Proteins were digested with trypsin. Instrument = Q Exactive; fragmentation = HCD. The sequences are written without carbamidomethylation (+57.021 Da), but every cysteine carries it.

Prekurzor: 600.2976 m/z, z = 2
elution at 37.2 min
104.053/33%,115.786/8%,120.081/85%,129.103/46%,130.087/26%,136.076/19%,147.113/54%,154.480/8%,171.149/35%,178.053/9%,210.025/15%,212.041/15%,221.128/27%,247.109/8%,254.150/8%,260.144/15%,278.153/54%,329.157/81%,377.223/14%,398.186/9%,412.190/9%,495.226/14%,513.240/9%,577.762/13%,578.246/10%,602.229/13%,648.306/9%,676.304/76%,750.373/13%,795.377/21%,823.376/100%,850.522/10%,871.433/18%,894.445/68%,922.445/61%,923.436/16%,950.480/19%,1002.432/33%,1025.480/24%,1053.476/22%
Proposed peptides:
1) RGDPSYFVMK (99%)
Modified residues: none; Precursor error: +0.1 ppm; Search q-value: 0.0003; Measured neutral mass: 1198.581 Da
Assigned peaks: 147.113 = y1 +K, 278.153 = y2 +M, 377.223 = y3 +V, 871.433 = y7, 329.157 = b3 +RGD, 513.240 = b5 +PS, 676.304 = b6 +Y, 823.376 = b7 +F, 412.190 = b7²⁺, 922.445 = b8 +V, 1053.476 = b9 +M, 129.103 = y1-H2O, 130.087 = y1-NH3, 260.144 = y2-H2O, 1025.480 = y9-H2O, 495.226 = b5-H2O, 648.306 = a6, 795.377 = a7, 894.445 = a8, 104.053 = imm. M, 120.081 = imm. F, 136.076 = imm. Y